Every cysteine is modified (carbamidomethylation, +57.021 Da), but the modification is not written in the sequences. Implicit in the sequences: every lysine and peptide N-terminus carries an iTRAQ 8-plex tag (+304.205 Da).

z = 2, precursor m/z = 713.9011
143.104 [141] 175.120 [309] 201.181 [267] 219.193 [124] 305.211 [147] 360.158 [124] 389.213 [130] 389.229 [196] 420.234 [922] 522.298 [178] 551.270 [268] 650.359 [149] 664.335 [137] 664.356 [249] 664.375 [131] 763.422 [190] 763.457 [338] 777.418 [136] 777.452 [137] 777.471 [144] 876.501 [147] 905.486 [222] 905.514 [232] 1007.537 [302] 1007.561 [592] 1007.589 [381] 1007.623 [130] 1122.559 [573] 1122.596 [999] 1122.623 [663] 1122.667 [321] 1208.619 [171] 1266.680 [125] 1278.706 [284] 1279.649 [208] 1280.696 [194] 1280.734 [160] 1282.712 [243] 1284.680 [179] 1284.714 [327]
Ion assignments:
- 175.120: y1 +R
- 522.298: y4 +FIS
- 650.359: y5 +Q
- 763.457: y6 +L
- 1007.561: y8 +MI
- 420.234: b1 +D
- 551.270: b2 +M
- 664.356: b3 +I
- 777.452: b4 +L
- 905.514: b5 +Q
- 389.213: internal LQF
- 305.211: intact tag
Sequence: DMILQFISR
Probability correct: 99%
Modifications: only the fixed ones
Theoretical neutral mass: 1425.7957 Da
Precursor mass error: -5.6 ppm
Intensity explained: 34%
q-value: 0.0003
Protein match: dynamin GTPase (DNM2, A0ABI8AL26)
Protein positions: 158-166

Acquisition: Sample origin: Felis catus. Protease for the digest: trypsin. The spectra were recorded on TripleTOF 5600.